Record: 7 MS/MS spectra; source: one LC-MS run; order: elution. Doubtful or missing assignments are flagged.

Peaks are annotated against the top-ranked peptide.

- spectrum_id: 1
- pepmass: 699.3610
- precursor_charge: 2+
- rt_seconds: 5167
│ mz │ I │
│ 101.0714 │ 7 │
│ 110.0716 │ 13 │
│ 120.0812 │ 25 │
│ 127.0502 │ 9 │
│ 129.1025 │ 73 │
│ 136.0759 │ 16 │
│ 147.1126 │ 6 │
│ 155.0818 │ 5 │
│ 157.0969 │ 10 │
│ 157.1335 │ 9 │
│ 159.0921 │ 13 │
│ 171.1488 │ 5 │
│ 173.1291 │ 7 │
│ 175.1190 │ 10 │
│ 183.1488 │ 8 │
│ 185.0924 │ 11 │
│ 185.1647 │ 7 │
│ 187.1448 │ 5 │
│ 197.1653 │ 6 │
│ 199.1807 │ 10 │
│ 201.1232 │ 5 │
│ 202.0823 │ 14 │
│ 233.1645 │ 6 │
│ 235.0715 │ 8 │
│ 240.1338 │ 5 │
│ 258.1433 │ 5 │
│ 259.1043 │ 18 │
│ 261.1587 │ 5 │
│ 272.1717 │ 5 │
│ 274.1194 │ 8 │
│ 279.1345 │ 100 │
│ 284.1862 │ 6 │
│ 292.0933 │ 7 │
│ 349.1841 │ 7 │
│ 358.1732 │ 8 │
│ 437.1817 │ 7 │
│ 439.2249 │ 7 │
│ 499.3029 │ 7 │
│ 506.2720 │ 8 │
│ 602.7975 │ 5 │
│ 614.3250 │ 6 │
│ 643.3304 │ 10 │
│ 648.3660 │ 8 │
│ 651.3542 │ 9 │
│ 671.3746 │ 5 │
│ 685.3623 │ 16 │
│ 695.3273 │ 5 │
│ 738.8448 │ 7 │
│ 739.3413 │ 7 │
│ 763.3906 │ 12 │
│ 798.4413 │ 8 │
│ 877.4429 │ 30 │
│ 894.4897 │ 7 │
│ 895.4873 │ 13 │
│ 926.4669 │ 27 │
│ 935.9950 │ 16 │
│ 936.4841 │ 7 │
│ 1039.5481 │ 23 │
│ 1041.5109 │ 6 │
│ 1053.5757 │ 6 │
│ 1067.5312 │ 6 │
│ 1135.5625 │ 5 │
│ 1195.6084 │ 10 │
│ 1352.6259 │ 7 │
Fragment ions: 175.1190 = y1 | 349.1841 = y3 | 648.3660 = y6 | 763.3906 = y7 | 926.4669 = y8 | 1039.5481 = y9 | 202.0823 = b2 | 259.1043 = b3 | 358.1732 = b4 | 1135.5625 = b11 | 136.0759 = imm. Y
Peptide: NSGVLYDSLVSSR with an M+1 precursor (almost certain)
Share of listed intensity explained: 20% | Species: Saccharomyces cerevisiae | Neutral mass: 1396.707 Da (M+1 peak)

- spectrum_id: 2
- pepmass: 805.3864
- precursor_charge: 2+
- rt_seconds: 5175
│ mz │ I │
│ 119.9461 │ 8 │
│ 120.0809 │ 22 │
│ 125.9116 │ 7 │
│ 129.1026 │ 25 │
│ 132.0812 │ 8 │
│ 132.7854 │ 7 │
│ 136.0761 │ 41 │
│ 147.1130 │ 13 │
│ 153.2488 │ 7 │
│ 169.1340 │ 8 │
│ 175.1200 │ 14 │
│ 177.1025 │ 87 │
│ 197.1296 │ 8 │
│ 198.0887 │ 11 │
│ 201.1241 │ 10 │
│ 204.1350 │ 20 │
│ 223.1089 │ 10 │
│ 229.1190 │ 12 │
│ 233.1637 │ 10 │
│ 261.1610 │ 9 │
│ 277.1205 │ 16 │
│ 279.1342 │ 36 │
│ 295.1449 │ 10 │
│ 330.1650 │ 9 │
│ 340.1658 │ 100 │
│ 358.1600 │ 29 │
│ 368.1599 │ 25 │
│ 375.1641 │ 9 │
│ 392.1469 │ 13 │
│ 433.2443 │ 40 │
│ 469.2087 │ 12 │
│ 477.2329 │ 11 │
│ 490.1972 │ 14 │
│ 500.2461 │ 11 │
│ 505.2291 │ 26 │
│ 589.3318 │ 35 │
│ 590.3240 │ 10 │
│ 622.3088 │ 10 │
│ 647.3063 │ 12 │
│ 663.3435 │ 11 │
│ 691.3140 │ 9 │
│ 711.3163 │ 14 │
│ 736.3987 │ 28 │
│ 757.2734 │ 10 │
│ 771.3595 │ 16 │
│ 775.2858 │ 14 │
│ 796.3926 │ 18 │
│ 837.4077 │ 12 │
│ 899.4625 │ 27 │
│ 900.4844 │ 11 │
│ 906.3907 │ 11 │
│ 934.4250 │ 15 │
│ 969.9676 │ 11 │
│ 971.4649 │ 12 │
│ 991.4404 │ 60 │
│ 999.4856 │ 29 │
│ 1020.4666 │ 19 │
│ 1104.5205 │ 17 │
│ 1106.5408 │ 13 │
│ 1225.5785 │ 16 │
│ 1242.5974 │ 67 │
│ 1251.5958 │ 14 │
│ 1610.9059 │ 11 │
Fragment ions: 147.1130 = y1 | 204.1350 = y2 | 433.2443 = y4 | 589.3318 = y6 | 736.3987 = y7 | 899.4625 = y8 | 1242.5974 = y11 | 368.1599 = b2 | 469.2087 = b3 | 711.3163 = b5 | 129.1026 = y1-H2O | 1225.5785 = y11-NH3 | 177.1025 = a1 | 340.1658 = a2 | 201.1241 = internal VT | 120.0809 = imm. F | 136.0761 = imm. Y
Peptide: [Carbamidomethyl]-FYTNQYFGVTQGK (more likely than not)
Neutral mass: 1608.758 Da

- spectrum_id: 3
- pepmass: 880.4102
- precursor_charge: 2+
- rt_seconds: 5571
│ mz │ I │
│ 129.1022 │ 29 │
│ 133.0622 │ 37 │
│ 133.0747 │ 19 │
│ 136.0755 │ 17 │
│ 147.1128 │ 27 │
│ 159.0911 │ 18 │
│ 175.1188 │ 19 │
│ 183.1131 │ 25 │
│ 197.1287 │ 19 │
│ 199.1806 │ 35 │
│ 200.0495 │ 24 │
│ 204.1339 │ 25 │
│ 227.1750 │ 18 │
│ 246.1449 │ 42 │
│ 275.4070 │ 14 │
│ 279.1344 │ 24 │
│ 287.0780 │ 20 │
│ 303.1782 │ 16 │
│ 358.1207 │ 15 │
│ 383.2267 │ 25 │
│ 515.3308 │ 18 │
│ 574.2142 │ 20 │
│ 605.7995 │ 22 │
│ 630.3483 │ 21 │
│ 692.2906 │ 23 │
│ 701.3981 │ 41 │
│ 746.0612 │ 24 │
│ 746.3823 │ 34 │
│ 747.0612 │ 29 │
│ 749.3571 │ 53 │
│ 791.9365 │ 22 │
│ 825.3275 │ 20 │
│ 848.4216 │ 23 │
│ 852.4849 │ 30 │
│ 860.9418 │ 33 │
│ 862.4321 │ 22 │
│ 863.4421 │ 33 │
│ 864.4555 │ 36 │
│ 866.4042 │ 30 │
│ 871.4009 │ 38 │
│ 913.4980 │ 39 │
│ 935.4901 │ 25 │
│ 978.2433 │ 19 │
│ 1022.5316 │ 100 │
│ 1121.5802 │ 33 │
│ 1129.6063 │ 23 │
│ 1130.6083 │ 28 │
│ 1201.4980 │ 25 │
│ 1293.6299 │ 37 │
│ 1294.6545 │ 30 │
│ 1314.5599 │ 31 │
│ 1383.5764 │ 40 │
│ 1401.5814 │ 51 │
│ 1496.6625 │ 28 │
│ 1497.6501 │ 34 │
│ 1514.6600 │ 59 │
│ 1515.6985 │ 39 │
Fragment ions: 175.1188 = y1 | 303.1782 = y2 | 515.3308 = y4 | 630.3483 = y5 | 701.3981 = y6 | 864.4555 = y7 | 935.4901 = y8 | 1022.5316 = y9 | 1121.5802 = y10 | 1293.6299 = y12 | 871.4009 = parent-NH3(2+) | 136.0755 = imm. Y
Peptide: GFNM[Oxidation]GDVSAYADLVQR with an M+1 precursor (highly likely)
Share of listed intensity explained: 24% | Species: Saccharomyces cerevisiae | Neutral mass: 1758.806 Da (M+1 peak)

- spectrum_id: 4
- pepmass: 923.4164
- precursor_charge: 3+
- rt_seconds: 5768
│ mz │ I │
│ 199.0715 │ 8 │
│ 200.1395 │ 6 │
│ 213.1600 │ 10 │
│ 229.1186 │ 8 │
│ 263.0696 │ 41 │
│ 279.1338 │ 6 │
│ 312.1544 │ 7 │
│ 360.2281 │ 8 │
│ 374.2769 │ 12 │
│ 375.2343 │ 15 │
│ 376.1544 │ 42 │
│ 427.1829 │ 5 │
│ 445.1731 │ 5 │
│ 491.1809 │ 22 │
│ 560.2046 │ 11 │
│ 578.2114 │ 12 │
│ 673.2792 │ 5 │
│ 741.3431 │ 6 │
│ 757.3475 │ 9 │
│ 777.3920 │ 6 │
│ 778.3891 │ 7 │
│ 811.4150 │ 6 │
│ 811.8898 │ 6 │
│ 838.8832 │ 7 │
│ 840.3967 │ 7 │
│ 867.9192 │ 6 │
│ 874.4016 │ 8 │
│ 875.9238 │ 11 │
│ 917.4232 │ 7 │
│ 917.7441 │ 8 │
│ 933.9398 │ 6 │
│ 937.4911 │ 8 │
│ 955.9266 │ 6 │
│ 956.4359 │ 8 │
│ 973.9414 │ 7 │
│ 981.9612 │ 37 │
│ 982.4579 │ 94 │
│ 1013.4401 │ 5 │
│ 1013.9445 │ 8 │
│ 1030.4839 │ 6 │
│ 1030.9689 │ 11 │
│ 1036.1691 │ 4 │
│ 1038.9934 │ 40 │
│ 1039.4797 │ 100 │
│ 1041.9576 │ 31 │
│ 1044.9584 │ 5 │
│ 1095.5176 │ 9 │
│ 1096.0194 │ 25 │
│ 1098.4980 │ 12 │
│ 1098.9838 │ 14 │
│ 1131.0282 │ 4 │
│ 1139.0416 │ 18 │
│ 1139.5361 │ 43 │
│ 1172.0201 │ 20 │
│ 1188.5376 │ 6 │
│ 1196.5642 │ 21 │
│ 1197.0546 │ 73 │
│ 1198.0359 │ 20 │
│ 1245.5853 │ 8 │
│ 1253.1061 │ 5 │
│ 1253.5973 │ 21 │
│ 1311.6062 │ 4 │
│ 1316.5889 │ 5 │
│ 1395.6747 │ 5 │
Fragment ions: 375.2343 = y3 | 811.4150 = y13(2+) | 875.9238 = y14(2+) | 981.9612 = y16(2+) | 1039.4797 = y17(2+) | 1096.0194 = y18(2+) | 1139.5361 = y19(2+) | 1197.0546 = y20(2+) | 1253.5973 = y21(2+) | 874.4016 = y22(3+) | 263.0696 = b2 | 376.1544 = b3 | 491.1809 = b4 | 578.2114 = b5 | 1030.4839 = y17-H2O(2+) | 1030.9689 = y17-NH3(2+) | 1131.0282 = y19-NH3(2+) | 1188.5376 = y20-NH3(2+) | 199.0715 = b2-CH4SO | 312.1544 = b3-CH4SO | 427.1829 = b4-CH4SO | 560.2046 = b5-H2O | 673.2792 = b6-H2O | 917.4232 = parent-H2O(3+) | 917.7441 = parent-NH3(3+) | 229.1186 = internal DL
Peptide: M[Oxidation]DLDSIN[Deamidated]PDETEEEFQNRVNSIR (less likely) or M[Oxidation]DLDSINPDETEEEFQNRVN[Deamidated]SIR (less likely) or M[Oxidation]DLDSINPDETEEEFQN[Deamidated]RVNSIR (less likely) or M[Oxidation]DLDSINPDETEEEFQ[Deamidated]NRVNSIR (less likely)
Positional isomers that this scan does not fully resolve.
Species: Saccharomyces cerevisiae | Neutral mass: 2767.227 Da

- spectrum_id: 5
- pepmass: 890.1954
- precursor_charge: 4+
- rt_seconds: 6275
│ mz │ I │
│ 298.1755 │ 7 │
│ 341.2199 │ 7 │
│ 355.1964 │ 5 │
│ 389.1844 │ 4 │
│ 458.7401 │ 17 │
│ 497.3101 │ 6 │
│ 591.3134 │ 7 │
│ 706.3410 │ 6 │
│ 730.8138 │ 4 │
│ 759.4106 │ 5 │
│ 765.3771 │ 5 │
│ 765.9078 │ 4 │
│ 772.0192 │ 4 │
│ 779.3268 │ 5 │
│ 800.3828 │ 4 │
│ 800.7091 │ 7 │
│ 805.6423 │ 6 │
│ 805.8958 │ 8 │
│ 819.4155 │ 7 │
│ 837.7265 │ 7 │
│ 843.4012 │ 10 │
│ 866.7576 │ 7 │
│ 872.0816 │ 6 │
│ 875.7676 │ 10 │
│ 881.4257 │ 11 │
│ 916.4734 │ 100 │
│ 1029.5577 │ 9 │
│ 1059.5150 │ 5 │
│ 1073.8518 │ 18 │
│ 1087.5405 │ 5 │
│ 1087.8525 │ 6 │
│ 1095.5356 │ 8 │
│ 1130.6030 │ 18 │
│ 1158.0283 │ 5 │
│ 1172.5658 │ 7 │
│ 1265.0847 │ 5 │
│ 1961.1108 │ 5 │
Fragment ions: 591.3134 = y5 | 706.3410 = y6 | 819.4155 = y7 | 916.4734 = y8 | 458.7401 = y8(2+) | 1029.5577 = y9 | 1130.6030 = y10 | 298.1755 = b3 | 355.1964 = b4 | 759.4106 = b8 | 341.2199 = internal LGGI
Peptide: SPLGGIFSDIEHNHC[Carbamidomethyl]VEKEYITIPLDSSEIR with an M+2 precursor (highly likely)
Share of listed intensity explained: 52% | Species: Saccharomyces cerevisiae | Neutral mass: 3556.752 Da (M+2 peak)

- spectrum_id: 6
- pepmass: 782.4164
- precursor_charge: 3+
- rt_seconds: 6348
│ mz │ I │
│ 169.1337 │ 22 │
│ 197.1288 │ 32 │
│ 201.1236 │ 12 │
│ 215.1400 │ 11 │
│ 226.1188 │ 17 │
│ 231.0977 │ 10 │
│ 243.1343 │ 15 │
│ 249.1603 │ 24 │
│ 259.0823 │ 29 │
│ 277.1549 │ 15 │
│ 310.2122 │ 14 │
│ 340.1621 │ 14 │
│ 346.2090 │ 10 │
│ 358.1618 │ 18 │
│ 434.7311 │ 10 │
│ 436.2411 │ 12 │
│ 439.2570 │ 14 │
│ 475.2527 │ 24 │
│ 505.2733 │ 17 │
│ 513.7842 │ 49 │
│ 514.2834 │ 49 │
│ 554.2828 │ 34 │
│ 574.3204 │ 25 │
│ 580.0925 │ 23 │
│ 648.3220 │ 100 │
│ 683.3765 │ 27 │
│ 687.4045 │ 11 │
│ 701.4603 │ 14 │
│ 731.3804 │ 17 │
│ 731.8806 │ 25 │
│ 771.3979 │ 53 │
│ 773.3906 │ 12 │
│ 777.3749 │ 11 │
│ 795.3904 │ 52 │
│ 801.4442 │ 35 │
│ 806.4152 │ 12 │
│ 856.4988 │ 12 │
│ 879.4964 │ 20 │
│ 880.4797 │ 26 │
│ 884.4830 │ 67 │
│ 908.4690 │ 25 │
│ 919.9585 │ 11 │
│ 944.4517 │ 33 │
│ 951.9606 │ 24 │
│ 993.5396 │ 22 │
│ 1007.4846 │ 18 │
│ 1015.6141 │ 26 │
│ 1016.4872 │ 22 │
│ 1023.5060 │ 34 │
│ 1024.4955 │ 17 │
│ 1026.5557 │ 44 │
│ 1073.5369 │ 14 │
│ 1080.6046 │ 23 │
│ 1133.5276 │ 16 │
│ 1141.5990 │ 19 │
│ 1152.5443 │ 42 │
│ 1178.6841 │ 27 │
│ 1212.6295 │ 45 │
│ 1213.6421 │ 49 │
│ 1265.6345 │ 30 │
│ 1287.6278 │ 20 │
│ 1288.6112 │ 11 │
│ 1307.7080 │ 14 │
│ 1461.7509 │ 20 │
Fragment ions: 436.2411 = y4 | 648.3220 = y6 | 795.3904 = y7 | 908.4690 = y8 | 1023.5060 = y9 | 1152.5443 = y10 | 1265.6345 = y11 | 1461.7509 = y13 | 731.3804 = y13(2+) | 201.1236 = b2 | 771.3979 = b7 | 884.4830 = b8 | 1080.6046 = b10 | 777.3749 = y7-H2O | 310.2122 = internal IPV | 358.1618 = internal LED | 439.2570 = internal PVLE | 554.2828 = internal PVLED | 731.8806 = y13(2+) M+1
Peptide: LSK[Carbamidomethyl]VGNDIPVLEDLFPDTSTK (about even) or LSKVGND[Carbamidomethyl]IPVLEDLFPDTSTK (less likely)
Positional isomers that this scan does not fully resolve.
Neutral mass: 2344.227 Da

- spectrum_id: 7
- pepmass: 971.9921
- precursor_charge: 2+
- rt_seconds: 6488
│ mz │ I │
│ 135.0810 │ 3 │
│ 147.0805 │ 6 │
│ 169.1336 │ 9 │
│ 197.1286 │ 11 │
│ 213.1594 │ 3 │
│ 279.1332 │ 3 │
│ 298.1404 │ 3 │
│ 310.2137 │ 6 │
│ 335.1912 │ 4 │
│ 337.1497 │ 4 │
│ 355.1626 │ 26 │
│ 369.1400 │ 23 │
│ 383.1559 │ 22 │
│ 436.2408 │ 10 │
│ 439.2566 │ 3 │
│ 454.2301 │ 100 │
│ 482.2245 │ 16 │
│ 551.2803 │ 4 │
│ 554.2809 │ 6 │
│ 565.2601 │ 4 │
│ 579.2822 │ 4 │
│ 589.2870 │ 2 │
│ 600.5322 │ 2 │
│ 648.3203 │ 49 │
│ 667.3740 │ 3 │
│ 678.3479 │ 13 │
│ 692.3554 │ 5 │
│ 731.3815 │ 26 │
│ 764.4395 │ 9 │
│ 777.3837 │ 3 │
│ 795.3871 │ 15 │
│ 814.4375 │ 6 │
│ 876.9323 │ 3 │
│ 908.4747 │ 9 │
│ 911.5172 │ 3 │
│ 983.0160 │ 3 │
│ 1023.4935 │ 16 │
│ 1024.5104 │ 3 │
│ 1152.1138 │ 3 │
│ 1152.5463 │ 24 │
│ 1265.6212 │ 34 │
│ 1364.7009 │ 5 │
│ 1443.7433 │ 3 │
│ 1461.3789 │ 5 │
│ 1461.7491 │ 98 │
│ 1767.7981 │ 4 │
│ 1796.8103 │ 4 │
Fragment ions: 335.1912 = y3 | 436.2408 = y4 | 648.3203 = y6 | 795.3871 = y7 | 908.4747 = y8 | 1023.4935 = y9 | 1152.5463 = y10 | 1265.6212 = y11 | 1364.7009 = y12 | 1461.7491 = y13 | 731.3815 = y13(2+) | 369.1400 = b4 | 482.2245 = b5 | 579.2822 = b6 | 678.3479 = b7 | 777.3837 = y7-H2O | 1443.7433 = y13-H2O | 454.2301 = a5 | 551.2803 = a6 | 169.1336 = internal PV-CO | 197.1286 = internal PV | 213.1594 = internal VL | 310.2137 = internal IPV | 383.1559 = internal GN[Ammonia-loss]DI | 439.2566 = internal PVLE | 554.2809 = internal PVLED
Peptide: VGN[Ammonia-loss]DIPVLEDLFPDTSTK (more likely than not)
Neutral mass: 1941.970 Da

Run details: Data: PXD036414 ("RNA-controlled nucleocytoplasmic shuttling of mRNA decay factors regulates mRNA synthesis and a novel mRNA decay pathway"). Species sampled: Saccharomyces cerevisiae. enzyme=trypsin. How were the spectra acquired? On Q Exactive, using HCD.